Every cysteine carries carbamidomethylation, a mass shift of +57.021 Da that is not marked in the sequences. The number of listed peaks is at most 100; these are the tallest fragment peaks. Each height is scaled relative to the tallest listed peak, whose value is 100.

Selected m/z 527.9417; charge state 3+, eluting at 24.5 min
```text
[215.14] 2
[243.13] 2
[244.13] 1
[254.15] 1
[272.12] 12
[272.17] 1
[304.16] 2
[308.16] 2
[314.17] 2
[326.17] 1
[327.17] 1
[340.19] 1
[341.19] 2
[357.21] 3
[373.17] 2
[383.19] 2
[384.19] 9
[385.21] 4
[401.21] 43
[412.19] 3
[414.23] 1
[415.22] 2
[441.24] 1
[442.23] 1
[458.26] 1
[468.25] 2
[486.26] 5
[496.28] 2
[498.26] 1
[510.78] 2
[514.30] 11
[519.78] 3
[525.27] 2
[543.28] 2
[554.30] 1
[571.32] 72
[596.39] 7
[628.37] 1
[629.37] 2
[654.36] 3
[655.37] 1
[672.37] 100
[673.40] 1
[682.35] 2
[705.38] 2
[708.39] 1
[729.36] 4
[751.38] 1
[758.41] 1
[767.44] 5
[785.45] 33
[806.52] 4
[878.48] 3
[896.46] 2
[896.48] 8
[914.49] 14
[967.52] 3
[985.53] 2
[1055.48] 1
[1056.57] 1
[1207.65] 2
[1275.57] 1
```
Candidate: TAMAGNDDPLPVKPR
Conf.: fairly high, 90%
Error: +3.3 ppm
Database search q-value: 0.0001
Neutral mass: 1580.803 Da
Stretches of unproven order: T1-A4, G5-D8, P9-L10, P11-K13, P14-R15
Assigned peaks:
272.17: y2+
596.39: y5+
806.52: y7+
1207.65: y11+
Another precursor seems to contribute: AAELTGLPER, 2+, precursor 528.79. Ions: b3+ 272.12, y2+ 304.16, b4+ 385.21, y3+ 401.21, b5+ 486.26, y4+ 514.30, b6+ 543.28, y5+ 571.32, y6+ 672.37, y7+ 785.45, y8+ 914.49, y9+ 985.53

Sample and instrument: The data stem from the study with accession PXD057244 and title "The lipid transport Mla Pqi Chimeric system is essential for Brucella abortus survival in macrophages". Species: Brucella abortus. Conditions of this sample: material: cell lysate; extract: Strep-tag affinity pull-down of MpcA (MagStrep XT beads). The digest was prepared with trypsin. The mass spectrometer was timsTOF Pro.